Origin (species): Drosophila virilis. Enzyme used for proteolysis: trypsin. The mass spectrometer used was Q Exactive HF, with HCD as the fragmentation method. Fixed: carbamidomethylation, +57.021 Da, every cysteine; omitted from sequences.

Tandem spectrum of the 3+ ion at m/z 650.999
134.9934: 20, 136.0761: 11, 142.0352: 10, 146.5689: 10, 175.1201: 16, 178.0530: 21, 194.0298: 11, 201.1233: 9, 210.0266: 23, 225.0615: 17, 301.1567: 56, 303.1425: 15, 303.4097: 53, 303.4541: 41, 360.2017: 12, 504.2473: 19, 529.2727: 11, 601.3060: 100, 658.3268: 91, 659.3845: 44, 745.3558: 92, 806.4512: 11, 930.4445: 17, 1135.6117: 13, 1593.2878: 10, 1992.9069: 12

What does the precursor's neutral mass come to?
Applying (m/z − 1.00728) × 3 yields 1949.975 Da.

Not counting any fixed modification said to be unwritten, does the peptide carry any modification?
No, none to report.

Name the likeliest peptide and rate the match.
KGFVNIFNTGGASGPGSGQR (confidence 99%)

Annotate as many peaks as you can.
601.31 -> y6, 745.36 -> y8, 658.33 -> y7, 301.16 -> y6^2, 659.38 -> b6, 504.25 -> y5, 930.44 -> y11, 175.12 -> y1, 1135.61 -> b11, 360.20 -> y3, 806.45 -> b7, 529.27 -> b5-NH3

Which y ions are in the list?
y1, y3, y5, y6, y7, y8 and y11.